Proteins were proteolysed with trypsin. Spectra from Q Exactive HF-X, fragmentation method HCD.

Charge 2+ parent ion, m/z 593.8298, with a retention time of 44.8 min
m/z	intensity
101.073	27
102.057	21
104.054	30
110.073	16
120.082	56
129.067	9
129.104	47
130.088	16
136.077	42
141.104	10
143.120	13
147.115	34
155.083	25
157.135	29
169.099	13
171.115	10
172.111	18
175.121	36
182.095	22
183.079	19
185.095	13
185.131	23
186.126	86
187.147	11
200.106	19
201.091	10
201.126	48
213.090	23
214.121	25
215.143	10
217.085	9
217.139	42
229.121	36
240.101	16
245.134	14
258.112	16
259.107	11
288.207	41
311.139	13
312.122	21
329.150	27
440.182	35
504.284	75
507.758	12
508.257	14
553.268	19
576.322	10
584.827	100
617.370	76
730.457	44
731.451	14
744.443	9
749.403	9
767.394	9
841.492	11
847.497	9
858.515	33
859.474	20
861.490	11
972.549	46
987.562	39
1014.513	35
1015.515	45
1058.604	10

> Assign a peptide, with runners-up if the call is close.
QAEQLISEIR
Match confidence: fairly confident, 90%

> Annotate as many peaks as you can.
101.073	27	a1
102.057	21	Imm-E
104.054	30	none
110.073	16	none
120.082	56	none
129.067	9	none
129.104	47	none
130.088	16	none
136.077	42	none
141.104	10	none
143.120	13	none
147.115	34	none
155.083	25	none
157.135	29	none
169.099	13	none
171.115	10	none
172.111	18	a2
175.121	36	y1
182.095	22	b2-H2O
183.079	19	b2-NH3
185.095	13	none
185.131	23	none
186.126	86	none
187.147	11	none
200.106	19	b2
201.091	10	int(AE)
201.126	48	int(IS)
213.090	23	none
214.121	25	none
215.143	10	none
217.085	9	int(SE)
217.139	42	none
229.121	36	none
240.101	16	int(EQ-H2O)
245.134	14	none
258.112	16	int(EQ)
259.107	11	none
288.207	41	y2
311.139	13	b3-H2O
312.122	21	b3-NH3
329.150	27	b3
440.182	35	b4-NH3
504.284	75	y4
507.758	12	none
508.257	14	none
553.268	19	b5-NH3
576.322	10	none
584.827	100	p-H2O++
617.370	76	y5
730.457	44	y6
731.451	14	none
744.443	9	none
749.403	9	none
767.394	9	none
841.492	11	y7-NH3
847.497	9	none
858.515	33	y7
859.474	20	none
861.490	11	none
972.549	46	none
987.562	39	y8
1014.513	35	none
1015.515	45	none
1058.604	10	y9